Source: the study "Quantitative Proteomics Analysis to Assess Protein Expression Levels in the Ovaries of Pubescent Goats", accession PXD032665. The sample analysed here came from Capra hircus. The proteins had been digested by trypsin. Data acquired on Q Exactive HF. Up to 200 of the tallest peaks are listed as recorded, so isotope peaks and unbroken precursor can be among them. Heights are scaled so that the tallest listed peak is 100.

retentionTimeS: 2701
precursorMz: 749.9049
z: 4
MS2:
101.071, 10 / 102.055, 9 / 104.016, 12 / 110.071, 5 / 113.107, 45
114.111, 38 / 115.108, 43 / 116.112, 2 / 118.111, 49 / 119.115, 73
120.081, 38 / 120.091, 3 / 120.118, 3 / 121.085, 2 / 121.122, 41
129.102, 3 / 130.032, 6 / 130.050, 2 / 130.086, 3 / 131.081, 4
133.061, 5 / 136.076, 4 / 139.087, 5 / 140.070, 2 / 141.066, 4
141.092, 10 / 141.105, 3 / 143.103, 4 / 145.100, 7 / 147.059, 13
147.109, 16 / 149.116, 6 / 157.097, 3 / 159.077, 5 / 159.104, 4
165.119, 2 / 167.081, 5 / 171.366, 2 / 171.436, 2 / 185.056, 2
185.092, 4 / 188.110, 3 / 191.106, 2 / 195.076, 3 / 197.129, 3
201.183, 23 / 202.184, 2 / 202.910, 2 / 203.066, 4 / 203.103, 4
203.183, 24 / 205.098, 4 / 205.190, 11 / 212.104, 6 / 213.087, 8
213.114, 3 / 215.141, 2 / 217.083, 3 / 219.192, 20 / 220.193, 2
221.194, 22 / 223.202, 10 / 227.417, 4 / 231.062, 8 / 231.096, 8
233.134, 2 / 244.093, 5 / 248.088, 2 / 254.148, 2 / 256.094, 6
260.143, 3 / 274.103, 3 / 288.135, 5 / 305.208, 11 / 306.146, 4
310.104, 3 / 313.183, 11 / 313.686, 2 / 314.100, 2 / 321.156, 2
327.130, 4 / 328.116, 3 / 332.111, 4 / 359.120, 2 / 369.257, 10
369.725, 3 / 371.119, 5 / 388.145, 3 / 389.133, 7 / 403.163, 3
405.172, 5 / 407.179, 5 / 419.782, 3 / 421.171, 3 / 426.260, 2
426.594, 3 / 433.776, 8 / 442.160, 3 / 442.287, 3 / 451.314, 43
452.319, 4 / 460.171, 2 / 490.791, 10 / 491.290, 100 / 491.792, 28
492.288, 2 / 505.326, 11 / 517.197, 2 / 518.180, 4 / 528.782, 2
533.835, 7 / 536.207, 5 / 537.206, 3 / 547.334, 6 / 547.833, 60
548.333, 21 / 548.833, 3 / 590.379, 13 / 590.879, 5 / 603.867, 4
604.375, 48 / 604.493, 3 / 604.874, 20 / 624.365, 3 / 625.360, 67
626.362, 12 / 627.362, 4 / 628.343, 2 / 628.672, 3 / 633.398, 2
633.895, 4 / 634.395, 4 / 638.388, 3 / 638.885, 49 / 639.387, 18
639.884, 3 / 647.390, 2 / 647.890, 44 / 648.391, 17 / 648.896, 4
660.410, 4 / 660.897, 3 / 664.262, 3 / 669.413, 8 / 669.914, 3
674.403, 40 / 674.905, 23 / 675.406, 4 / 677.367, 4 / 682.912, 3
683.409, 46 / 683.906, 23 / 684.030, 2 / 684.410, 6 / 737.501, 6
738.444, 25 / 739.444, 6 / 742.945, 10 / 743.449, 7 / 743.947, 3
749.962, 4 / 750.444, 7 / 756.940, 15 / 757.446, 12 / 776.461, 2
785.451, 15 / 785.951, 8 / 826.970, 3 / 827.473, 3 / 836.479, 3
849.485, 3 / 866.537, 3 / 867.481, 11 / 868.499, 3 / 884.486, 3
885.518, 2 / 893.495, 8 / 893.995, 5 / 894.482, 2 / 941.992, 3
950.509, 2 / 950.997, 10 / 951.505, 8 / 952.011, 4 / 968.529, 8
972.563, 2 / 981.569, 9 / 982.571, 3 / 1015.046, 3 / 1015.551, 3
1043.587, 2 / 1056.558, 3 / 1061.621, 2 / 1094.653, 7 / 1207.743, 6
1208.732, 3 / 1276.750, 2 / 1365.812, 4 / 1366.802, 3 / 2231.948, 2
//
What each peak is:
451.314	y1+
625.360	y2+
313.183	y2++
738.444	y3+
369.725	y3++
867.481	y4+
968.529	y5+
737.501	b1+
369.257	b1++
866.537	b2+
433.776	b2++
981.569	b3+
491.290	b3++
1094.653	b4+
547.833	b4++
1207.743	b5+
604.375	b5++
647.890	b6++
1365.812	b7+
683.409	b7++
756.940	b8++
785.451	b9++
893.495	b11++
950.997	b12++
849.485	y4-H2O+
950.509	y5-H2O+
1276.750	b6-H2O+
638.885	b6-H2O++
674.403	b7-H2O++
826.970	b10-H2O++
884.486	b11-H2O++
941.992	b12-H2O++
1056.558	b14-H2O++
131.081	internal-SA-CO
141.066	internal-SA-H2O
159.077	internal-SA
231.096	internal-TE
274.103	internal-GTD
288.135	internal-IC(+71.04)
359.120	internal-DDQ
421.171	internal-FGTD
101.071	Imm-Q
102.055	Imm-E
305.208	intact tag
113.107	reporter
114.111	reporter
115.108	reporter
116.112	reporter
118.111	reporter
119.115	reporter
120.118	reporter
121.122	reporter
313.686	y2++ M+1
452.319	y1+ M+1
491.792	b3++ M+1
548.333	b4++ M+1
548.833	b4++ M+2
604.874	b5++ M+1
626.362	y2+ M+1
627.362	y2+ M+2
639.387	b6-H2O++ M+1
639.884	b6-H2O++ M+2
648.391	b6++ M+1
648.896	b6++ M+2
674.905	b7-H2O++ M+1
675.406	b7-H2O++ M+2
683.906	b7++ M+1
684.410	b7++ M+2
739.444	y3+ M+1
757.446	b8++ M+1
785.951	b9++ M+1
827.473	b10-H2O++ M+1
893.995	b11++ M+1
951.505	b12++ M+1
952.011	b12++ M+2
982.571	b3+ M+1
Possible sequences:
* (+304.21)-K(+304.21)EDLISAFGTDDQTEIC(+71.04)K(+304.21), probability 90%
Modifications: an iTRAQ 8-plex tag on the N-terminus, an iTRAQ 8-plex tag on K1, propionamide on C17 and an iTRAQ 8-plex tag on K18
Error: -1.2 ppm
Matched intensity: 67%
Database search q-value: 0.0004
From protein: Ribosome maturation protein SBDS (SBDS, A0A8C2RQE0)
Species: Capra hircus